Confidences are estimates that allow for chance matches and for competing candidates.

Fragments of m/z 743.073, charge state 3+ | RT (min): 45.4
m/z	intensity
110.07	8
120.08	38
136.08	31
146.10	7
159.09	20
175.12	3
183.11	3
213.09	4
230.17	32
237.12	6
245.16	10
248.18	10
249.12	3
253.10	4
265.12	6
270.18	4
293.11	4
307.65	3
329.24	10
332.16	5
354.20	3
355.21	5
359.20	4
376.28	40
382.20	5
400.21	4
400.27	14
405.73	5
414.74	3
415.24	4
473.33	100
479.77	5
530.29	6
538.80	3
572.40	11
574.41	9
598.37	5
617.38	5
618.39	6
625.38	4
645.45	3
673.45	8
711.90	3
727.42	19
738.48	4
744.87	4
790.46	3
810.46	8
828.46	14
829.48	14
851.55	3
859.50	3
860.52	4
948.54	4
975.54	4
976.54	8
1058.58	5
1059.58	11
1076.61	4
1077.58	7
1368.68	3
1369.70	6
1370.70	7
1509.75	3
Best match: [+229.1629]-VAPTETFTYEWTVPK[+229.1629] (99%)
Mods: a TMT 6/10/11-plex tag on the N-terminus and a TMT 6/10/11-plex tag on K15
Elemental formula: C100[13C]8H161N19[15N]2O29
Calculated mass: 2226.1978 Da
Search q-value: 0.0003
Protein: Ceruloplasmin (CP, P00450)
Precursor neutral mass: 2226.197 Da
Specificity: one end was not made by the enzyme
Residues whose order the peaks leave open: P3-T4, T8-E10
Fragment annotation: 120.08 imm. F; 136.08 imm. Y; 159.09 imm. W; 230.17 cleaved tag; 237.12 TY-CO internal; 249.12 TF internal; 265.12 TY internal; 293.11 YE internal; 329.24 b1; 376.28 y1; 400.27 b2; 473.33 y2; 572.40 y3; 598.37 b4; 673.45 y4; 727.42 b5; 810.46 b6-H2O; 828.46 b6; 975.54 b7; 1058.58 b8-H2O; 1368.68 b10

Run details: The analysed material came from Homo sapiens. Sample conditions: material: vitreous humor. Digestion: trypsin. The instrument in this experiment was Orbitrap Exploris 480; ions were fragmented by HCD.